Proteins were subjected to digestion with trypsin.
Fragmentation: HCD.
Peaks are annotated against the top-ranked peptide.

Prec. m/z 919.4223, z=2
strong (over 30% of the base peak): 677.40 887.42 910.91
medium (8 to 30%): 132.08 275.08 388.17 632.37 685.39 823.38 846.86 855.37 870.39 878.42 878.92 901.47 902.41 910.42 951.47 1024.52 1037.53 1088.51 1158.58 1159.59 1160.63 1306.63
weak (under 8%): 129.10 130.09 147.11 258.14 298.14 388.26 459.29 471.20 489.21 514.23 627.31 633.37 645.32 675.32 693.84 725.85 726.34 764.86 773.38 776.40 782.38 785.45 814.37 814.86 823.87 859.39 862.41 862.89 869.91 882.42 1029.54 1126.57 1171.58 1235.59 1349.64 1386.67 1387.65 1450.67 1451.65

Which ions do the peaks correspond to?
  147.11 y1 +K
  632.37 y5
  951.47 y8 +GM[+15.9949]D
  1088.51 y9 +H
  1235.59 y10 +F
  1349.64 y11 +N
  675.32 y11++
  1450.67 y12 +T
  725.85 y12++
  782.38 y13++ +L
  862.41 y14++ +C[+57.0215]
  275.08 b2 +NC[+57.0215]
  388.17 b3 +L
  489.21 b4 +T
  129.10 y1-H2O
  130.09 y1-NH3
  1024.52 y9-CH4SO
  693.84 y12-CH4SO++
  773.38 y13-H2O++
  471.20 b4-H2O
  887.42 p-CH4SO++
  910.42 p-H2O++
  910.91 p-NH3++
  726.34 y12++ isotope

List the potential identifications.
NC[+57.0215]LTNFHGM[+15.9949]DLTRDK
Assignment confidence: high
Alternatives: n/a

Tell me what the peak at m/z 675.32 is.
m/z 675.32 is labelled y11++, which refers to the last 11 residues (NFHGMDLTRDK), charge 2+.

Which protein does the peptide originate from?
Small ribosomal subunit protein eS1 (RPS3A, P61247), residues 95 to 109.

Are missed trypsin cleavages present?
1 (after R13).